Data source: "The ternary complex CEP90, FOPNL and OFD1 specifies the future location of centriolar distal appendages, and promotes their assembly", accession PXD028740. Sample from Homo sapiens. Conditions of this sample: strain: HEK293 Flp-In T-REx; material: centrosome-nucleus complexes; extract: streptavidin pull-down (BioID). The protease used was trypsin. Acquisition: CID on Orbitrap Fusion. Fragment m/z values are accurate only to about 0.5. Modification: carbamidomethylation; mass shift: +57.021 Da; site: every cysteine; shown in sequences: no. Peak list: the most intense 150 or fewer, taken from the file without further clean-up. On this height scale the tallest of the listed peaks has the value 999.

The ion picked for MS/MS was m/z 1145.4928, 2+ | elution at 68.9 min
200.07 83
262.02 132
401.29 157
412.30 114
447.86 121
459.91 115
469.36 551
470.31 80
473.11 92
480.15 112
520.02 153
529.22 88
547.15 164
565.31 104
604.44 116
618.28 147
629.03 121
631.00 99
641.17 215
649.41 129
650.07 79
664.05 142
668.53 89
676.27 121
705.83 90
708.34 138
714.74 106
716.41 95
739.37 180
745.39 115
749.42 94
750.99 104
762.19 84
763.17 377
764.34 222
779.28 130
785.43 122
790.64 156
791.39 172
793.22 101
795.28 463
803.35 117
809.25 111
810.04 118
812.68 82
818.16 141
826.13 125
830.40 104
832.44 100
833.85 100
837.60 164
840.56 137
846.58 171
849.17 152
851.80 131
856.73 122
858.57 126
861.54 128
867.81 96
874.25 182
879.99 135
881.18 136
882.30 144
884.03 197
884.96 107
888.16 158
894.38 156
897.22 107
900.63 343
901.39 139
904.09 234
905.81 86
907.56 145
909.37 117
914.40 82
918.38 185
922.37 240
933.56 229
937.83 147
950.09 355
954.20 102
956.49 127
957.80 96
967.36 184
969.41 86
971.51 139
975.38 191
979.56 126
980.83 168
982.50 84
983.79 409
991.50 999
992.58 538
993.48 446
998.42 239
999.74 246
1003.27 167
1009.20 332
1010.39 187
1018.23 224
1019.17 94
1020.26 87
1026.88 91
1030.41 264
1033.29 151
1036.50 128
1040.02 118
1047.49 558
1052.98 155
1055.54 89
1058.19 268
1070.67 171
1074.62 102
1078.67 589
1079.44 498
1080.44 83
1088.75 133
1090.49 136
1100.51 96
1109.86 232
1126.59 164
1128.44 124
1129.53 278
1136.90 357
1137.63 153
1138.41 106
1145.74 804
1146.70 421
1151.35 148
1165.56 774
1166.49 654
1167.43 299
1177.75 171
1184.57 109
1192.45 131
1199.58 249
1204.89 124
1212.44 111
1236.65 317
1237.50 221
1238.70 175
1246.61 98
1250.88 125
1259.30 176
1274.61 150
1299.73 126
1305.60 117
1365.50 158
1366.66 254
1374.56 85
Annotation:
m/z 412.30: y4
m/z 469.36: y5
m/z 991.50: y9
m/z 1078.67: y10
m/z 1165.56: y11
m/z 1236.65: y12
m/z 565.31: b5
m/z 1212.44: b12
m/z 676.27: b6-H2O
m/z 1036.50: b10-H2O
m/z 1136.90: precursor-H2O^2
m/z 470.31: y5+i
m/z 992.58: y9+i
m/z 1166.49: y11+i
m/z 1237.50: y12+i
First choice: FNSESESGSEASSPDYFGPPAK - good, 90%
Modified residues: none; Cleavages seen: 7 of 21; Protein: HIRA-interacting protein 3 (HIRIP3, Q9BW71); Position in protein: 96-117; Organism: Homo sapiens; Measured neutral mass: 2288.971 Da; Order not shown by the fragments: F1-S5, E6-E10, P14-F17, P19-K22